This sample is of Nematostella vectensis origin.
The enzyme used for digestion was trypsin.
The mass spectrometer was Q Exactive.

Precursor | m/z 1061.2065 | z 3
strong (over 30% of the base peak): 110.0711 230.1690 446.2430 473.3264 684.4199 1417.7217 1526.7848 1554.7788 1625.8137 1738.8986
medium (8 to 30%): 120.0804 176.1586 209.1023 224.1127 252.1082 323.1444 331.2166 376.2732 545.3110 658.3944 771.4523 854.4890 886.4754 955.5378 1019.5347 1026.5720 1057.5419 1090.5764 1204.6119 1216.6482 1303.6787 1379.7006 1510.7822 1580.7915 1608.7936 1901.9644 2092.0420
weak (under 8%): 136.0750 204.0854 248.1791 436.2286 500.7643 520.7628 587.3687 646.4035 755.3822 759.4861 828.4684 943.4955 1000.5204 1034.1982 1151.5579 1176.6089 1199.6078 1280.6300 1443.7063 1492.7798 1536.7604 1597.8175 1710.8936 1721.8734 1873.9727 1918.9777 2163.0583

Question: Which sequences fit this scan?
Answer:
1. [TMT6plex]-TDVINNGGGFVNHALYW[Trp->Kynurenin]ATM[Oxidation]SPNPK[TMT6plex], probability 90%

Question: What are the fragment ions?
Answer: 376.2732 -> y1, 473.3264 -> y2, 587.3687 -> y3, 684.4199 -> y4, 771.4523 -> y5, 1019.5347 -> y7, 1090.5764 -> y8, 1443.7063 -> y10, 331.2166 -> b1, 446.2430 -> b2, 545.3110 -> b3, 658.3944 -> b4, 886.4754 -> b6, 943.4955 -> b7, 1000.5204 -> b8, 1057.5419 -> b9, 1204.6119 -> b10, 1303.6787 -> b11, 1417.7217 -> b12, 1554.7788 -> b13, 1625.8137 -> b14, 1738.8986 -> b15, 1901.9644 -> b16, 2092.0420 -> b17, 2163.0583 -> b18, 854.4890 -> y6-CH4SO, 955.5378 -> y7-CH4SO, 1026.5720 -> y8-CH4SO, 1216.6482 -> y9-CH4SO, 1379.7006 -> y10-CH4SO, 1536.7604 -> b13-H2O, 1608.7936 -> b14-NH3, 1721.8734 -> b15-NH3, 1176.6089 -> a10, 1526.7848 -> a13, 1597.8175 -> a14, 1710.8936 -> a15, 1873.9727 -> a16, 209.1023 -> internal HA, 224.1127 -> internal NH-CO, 252.1082 -> internal NH, 323.1444 -> internal NHA, 436.2286 -> internal NHAL, 110.0711 -> H immonium, 120.0804 -> F immonium, 136.0750 -> Y immonium, 230.1690 -> whole tag

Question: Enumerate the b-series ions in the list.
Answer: b1, b2, b3, b4, b6, b7, b8, b9, b10, b11, b12, b13, b14, b15, b16, b17 and b18.

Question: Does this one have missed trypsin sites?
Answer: No missed cleavages.

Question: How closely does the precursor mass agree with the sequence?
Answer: The expected m/z is 1061.2095, making the error -2.9 ppm.